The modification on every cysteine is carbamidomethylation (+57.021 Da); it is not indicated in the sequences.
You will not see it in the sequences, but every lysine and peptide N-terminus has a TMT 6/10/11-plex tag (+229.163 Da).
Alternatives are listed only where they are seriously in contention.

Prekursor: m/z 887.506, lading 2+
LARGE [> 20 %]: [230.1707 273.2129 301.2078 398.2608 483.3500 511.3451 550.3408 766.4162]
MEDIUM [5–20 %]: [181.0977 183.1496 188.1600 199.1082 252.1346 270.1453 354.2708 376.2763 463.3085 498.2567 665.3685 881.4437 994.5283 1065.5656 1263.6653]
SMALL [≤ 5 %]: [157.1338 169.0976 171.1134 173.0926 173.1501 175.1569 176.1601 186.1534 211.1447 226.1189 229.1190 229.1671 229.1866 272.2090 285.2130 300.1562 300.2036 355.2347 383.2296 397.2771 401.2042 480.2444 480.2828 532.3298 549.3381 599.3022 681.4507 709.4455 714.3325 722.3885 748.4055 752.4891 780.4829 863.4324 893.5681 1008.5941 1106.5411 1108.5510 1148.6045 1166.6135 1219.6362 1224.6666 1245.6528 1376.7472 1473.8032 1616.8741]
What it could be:
1) APIPTALDTN(deam)SSK, confident, 99%
PTMs: deamidation on N10; Molecular formula: C72[13C]8H134N16[15N]2O26; Theoretical neutral mass: 1772.9926 Da; Explained intensity: 89%; Source protein: Galectin-3-binding protein (Lgals3bp, Q07797); Location: 534-546; Taxon: Mus musculus; Neutral mass: 1772.997 Da; Residues the ladder does not order: none
Peak labels: 376.2763 y1 | 463.3085 y2 | 550.3408 y3 | 665.3685 y4 | 766.4162 y5 | 881.4437 y6 | 994.5283 y7 | 1065.5656 y8 | 1166.6135 y9 | 1263.6653 y10 | 1376.7472 y11 | 1473.8032 y12 | 301.2078 b1 | 398.2608 b2 | 511.3451 b3 | 709.4455 b5 | 780.4829 b6 | 893.5681 b7 | 1008.5941 b8 | 1224.6666 b10 | 532.3298 y3-H2O | 748.4055 y5-H2O | 863.4324 y6-H2O | 1148.6045 y9-H2O | 1245.6528 y10-H2O | 273.2129 a1 | 483.3500 a3 | 681.4507 a5 | 752.4891 a6 | 171.1134 internal PT-CO | 173.0926 internal TA | 181.0977 internal PT-H2O | 183.1496 internal PI-CO | 199.1082 internal PT | 211.1447 internal PI | 229.1190 internal LD | 252.1346 internal PTA-H2O | 270.1453 internal PTA | 300.1562 internal ALD | 383.2296 internal IPTA | 401.2042 internal TALD | 480.2828 internal PIPTA | 498.2567 internal PTALD | 599.3022 internal PTALDT | 230.1707 tag ion

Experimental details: The material is from Mus musculus. Sample details: strain: C57BL/6J; material: pancreatic islets.